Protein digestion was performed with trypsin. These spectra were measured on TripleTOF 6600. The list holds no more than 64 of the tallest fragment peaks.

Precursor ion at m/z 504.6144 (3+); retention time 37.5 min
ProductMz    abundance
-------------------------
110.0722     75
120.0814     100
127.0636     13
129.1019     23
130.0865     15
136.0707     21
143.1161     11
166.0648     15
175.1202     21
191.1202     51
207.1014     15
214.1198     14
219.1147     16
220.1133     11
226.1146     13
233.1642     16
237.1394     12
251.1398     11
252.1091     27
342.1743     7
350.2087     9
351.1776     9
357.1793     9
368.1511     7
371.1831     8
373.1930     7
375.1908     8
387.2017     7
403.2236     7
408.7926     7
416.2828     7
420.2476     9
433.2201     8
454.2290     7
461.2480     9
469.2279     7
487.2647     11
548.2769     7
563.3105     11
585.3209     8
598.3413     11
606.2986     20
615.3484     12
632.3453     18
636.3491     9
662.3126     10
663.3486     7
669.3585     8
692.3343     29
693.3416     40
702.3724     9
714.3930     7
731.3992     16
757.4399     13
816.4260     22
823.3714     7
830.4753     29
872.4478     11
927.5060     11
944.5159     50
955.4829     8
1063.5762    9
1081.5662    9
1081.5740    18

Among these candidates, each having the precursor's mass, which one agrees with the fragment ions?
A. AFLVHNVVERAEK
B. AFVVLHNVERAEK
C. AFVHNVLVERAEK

Option A, AFLVHNVVERAEK.

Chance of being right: 99%
What each peak is:
* 632.3453 = y5
* 731.3992 = y6
* 830.4753 = y7
* 944.5159 = y8
* 1081.5740 = y9
* 219.1147 = b2
* 129.1019 = y1-18
* 130.0865 = y1-17
* 927.5060 = y8-17
* 1063.5762 = y9-18
* 191.1202 = a2
* 351.1776 = internal-VHN
* 110.0722 = imm. H
* 120.0814 = imm. F